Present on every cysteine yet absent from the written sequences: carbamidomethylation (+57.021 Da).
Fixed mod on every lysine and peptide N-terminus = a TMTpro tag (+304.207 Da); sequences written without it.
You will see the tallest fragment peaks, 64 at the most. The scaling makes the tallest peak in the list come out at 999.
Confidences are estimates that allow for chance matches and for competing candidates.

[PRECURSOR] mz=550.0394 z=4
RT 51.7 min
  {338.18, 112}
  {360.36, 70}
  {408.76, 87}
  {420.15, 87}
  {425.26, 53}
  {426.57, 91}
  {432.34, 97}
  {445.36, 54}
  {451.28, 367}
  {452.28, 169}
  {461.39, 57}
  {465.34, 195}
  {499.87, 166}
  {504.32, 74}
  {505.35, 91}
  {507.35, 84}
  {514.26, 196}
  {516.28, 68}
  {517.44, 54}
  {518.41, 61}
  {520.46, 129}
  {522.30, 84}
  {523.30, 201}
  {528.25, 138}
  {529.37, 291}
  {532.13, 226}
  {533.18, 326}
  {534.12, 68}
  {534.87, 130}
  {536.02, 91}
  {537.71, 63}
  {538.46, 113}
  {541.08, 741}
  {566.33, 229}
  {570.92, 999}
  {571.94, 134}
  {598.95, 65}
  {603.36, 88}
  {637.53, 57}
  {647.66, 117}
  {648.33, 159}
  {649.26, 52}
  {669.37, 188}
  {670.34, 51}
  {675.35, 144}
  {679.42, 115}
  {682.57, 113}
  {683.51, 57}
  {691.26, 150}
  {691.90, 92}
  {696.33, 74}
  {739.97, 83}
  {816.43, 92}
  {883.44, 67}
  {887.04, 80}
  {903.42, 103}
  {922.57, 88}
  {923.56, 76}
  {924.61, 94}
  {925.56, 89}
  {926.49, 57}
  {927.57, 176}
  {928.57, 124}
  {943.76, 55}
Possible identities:
1. REEPLPNPGSFDELHR - near certain
PTMs: only the fixed ones
Chemical formula: C90[13C]7H150N26[15N]2O30
Precursor error: +1.7 ppm
Explained intensity: 28%
Bonds covered: 8 of 15
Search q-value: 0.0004
Protein: Mitochondrial import receptor subunit TOM40B (TOMM40L, Q969M1)
Residues: 20-35
Species: Homo sapiens
Measured neutral mass: 2196.128 Da
Order not shown by the fragments: P4-L5, P6-N7, P8-G9, S10-F11, D12-E13, H15-R16
Peaks accounted for:
  {338.18, 112} "?"
  {360.36, 70} "b(3)++"
  {408.76, 87} "b(4)++ or y(6)++"
  {420.15, 87} "?"
  {425.26, 53} "y(3)"
  {426.57, 91} "?"
  {432.34, 97} "?"
  {445.36, 54} "?"
  {451.28, 367} "?"
  {452.28, 169} "?"
  {461.39, 57} "b(1)"
  {465.34, 195} "b(5)++"
  {499.87, 166} "?"
  {504.32, 74} "?"
  {505.35, 91} "?"
  {507.35, 84} "?"
  {514.26, 196} "?"
  {516.28, 68} "?"
  {517.44, 54} "?"
  {518.41, 61} "?"
  {520.46, 129} "?"
  {522.30, 84} "?"
  {523.30, 201} "?"
  {528.25, 138} "?"
  {529.37, 291} "y(9)++"
  {532.13, 226} "?"
  {533.18, 326} "?"
  {534.12, 68} "?"
  {534.87, 130} "?"
  {536.02, 91} "?"
  {537.71, 63} "?"
  {538.46, 113} "?"
  {541.08, 741} "?"
  {566.33, 229} "?"
  {570.92, 999} "b(7)++"
  {571.94, 134} "?"
  {598.95, 65} "?"
  {603.36, 88} "?"
  {637.53, 57} "?"
  {647.66, 117} "?"
  {648.33, 159} "?"
  {649.26, 52} "?"
  {669.37, 188} "y(5)"
  {670.34, 51} "y(5) iso1"
  {675.35, 144} "?"
  {679.42, 115} "?"
  {682.57, 113} "b(10)-H2O++ or y(12)-H2O++"
  {683.51, 57} "?"
  {691.26, 150} "?"
  {691.90, 92} "?"
  {696.33, 74} "?"
  {739.97, 83} "y(13)++"
  {816.43, 92} "y(6) or b(4)"
  {883.44, 67} "?"
  {887.04, 80} "b(13)++"
  {903.42, 103} "y(7)"
  {922.57, 88} "?"
  {923.56, 76} "?"
  {924.61, 94} "?"
  {925.56, 89} "?"
  {926.49, 57} "?"
  {927.57, 176} "?"
  {928.57, 124} "?"
  {943.76, 55} "b(14)++"

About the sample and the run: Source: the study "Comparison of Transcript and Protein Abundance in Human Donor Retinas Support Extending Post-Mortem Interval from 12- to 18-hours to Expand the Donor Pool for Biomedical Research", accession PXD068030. Sample origin: Homo sapiens. Digestion: trypsin. Spectra from Orbitrap Eclipse, fragmentation method CID. Fragment tolerance: 0.5 m/z.